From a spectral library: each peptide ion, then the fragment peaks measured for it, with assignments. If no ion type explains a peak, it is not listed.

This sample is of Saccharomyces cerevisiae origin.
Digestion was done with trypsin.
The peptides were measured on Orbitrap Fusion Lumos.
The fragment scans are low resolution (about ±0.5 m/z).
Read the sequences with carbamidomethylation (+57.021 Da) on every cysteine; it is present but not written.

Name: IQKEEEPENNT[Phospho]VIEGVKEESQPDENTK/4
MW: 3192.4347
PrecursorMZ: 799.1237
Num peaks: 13
129.15 53 y1-H2O
242.12 26 b2
606.19 19 y5
628.33 17 b5
648.03 34 b11-H3PO4++
653.02 31 y11++
703.26 100 y6
704.35 46 y6 iso1
757.27 37 b6
852.00 53 y15++
901.52 39 y16++
918.34 23 y8
1176.63 30 y10
Certainty: secure, 99%